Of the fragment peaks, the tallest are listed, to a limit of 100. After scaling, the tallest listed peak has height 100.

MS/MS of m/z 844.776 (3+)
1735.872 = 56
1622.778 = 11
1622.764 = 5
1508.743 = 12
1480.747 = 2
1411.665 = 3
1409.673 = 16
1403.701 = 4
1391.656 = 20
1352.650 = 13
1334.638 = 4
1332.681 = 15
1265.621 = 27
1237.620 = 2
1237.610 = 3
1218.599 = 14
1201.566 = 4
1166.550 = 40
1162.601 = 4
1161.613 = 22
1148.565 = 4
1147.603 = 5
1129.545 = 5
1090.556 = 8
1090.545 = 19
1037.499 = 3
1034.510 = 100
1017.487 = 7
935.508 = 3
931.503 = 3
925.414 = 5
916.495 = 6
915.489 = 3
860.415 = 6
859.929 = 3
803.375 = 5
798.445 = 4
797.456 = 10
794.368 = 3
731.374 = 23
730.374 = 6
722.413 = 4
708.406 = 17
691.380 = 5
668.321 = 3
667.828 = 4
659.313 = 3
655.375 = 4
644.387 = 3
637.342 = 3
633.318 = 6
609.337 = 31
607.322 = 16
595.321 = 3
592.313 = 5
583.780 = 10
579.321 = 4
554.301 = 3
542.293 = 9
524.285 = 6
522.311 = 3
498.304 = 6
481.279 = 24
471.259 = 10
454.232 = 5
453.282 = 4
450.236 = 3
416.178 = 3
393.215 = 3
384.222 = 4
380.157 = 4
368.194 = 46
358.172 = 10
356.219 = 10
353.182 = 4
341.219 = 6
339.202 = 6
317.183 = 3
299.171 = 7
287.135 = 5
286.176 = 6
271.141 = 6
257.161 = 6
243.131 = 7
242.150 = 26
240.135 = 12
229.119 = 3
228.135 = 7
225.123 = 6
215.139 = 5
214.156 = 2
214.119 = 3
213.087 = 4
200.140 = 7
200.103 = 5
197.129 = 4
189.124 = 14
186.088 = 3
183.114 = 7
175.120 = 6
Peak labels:
ion	m/z
y2	189.12
a2	214.16
b2-NH3	225.12
int PAA	240.14
b2	242.15
int GVN	271.14
y3-H2O	299.17
y3	317.18
b3	341.22
int SGVN	358.17
int PAAQ	368.19
int GVNL	384.22
int PAAQL	481.28
b10 2+	583.78
b5	607.32
int PAAQLQ	609.34
b11 2+	633.32
b12-H2O 2+	667.83
b12-NH3 2+	668.32
y21 3+	731.37
y8	797.46
b16-NH3 2+	859.93
b10	1166.55
a11	1237.62
b11	1265.62
b12-H2O	1334.64
b12	1352.65
b13-H2O	1391.66
b13	1409.67
a14	1480.75
b14	1508.74
b15	1622.78
b16	1735.87
Ranked matches: {"LQVEHPTTEMVSGVNLPAAQLQVA": "secure"}
Elemental formula: C110H182N30O36S
Calculated mass: 2531.3054 Da
Intensity explained: 50%
Backbone bonds with an ion: 12 of 23
Organism: Sordaria macrospora
Specificity: one end was not made by the enzyme

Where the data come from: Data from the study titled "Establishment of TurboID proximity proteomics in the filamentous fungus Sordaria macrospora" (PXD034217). Species: Sordaria macrospora. Recorded for this sample: material: mycelium; medium: Sordaria Westergaard's medium with 50 nM biotin and 40 mg/L arginine; time: 4 days growth; treatment: biotin boost 10 µM, 30 min; extract: biotin affinity purification (Strep-Tactin). Protease used: trypsin. Instrument of acquisition: Q Exactive HF. Charge deconvolution was applied to those fragments whose charge was readable.